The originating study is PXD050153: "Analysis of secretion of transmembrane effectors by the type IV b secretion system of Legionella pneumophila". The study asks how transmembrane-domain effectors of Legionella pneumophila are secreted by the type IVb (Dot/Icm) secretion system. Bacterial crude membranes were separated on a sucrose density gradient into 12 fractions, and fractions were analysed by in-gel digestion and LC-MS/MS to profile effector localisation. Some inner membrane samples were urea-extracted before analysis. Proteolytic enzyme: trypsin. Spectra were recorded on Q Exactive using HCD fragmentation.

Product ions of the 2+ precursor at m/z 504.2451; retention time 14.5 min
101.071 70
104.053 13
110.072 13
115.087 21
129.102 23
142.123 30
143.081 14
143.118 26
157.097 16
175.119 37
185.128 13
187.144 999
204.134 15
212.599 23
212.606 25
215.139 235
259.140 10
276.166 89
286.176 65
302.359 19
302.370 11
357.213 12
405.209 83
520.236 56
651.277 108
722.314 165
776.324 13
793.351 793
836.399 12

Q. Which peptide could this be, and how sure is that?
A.
- TIAAMDETR - 99%

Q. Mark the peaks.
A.
ion	m/z
y1	175.119
y2	276.166
y3	405.209
y4	520.236
y5	651.277
y6	722.314
y7	793.351
b2	215.139
b3	286.176
b4	357.213
y2-NH3	259.140
y7-NH3	776.324
a2	187.144
int(AA-CO)	115.087
int(AA)	143.081
int(IA)	185.128
imm. M	104.053

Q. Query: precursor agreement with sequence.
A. The theoretical value, m/z 504.2449, yields a relative error of +0.3 ppm.

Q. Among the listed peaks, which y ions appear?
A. y1, y2, y3, y4, y5, y6 and y7.

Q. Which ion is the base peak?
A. The signal at m/z 187.144 corresponds to a2, namely the first 2 residues (TI), charge 1+, minus CO.